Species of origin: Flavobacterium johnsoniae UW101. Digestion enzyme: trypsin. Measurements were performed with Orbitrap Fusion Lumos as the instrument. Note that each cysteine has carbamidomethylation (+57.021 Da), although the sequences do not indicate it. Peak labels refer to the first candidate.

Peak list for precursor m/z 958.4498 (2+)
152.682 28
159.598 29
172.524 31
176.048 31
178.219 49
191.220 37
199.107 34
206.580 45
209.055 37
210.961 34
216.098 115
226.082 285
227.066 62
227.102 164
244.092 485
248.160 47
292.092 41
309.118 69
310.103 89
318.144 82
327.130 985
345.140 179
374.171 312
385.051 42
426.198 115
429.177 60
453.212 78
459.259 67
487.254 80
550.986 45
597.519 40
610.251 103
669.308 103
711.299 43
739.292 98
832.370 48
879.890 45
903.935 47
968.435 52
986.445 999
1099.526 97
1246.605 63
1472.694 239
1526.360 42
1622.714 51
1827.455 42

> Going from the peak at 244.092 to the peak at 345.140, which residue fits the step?
The match is threonine (T): gap 101.048, residue mass 101.048.

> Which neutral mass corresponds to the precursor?
It is 1914.885 Da, since (m/z − 1.00728) × 2 gives that value.

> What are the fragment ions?
y2 at 248.160 | y5 at 669.308 | y6 at 832.370 | y8 at 986.445 | y9 at 1099.526 | y10 at 1246.605 | y12 at 1472.694 | b2 at 244.092 | b3 at 345.140 | y8-H2O at 968.435 | b2-H2O at 226.082 | b2-NH3 at 227.066 | b3-H2O at 327.130 | b4-H2O at 426.198 | a2 at 216.098 | internal-PE-CO at 199.107 | internal-PE at 227.102 | internal-PGY at 318.144 | internal-PEF at 374.171 | internal-PEFI at 487.254 | internal-PGYYE at 610.251 | internal-PGYYEE at 739.292

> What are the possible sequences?
NETVPEFIPGYYEETK (secure, 99%)

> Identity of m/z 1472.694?
That peak, m/z 1472.694, is y12: the last 12 residues (PEFIPGYYEETK), charge 1+.

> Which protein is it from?
Uncharacterized protein (Fjoh_1439, A5FJZ9), residues 90 to 105.

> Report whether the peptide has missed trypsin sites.
No missed sites.

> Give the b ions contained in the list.
b2 and b3.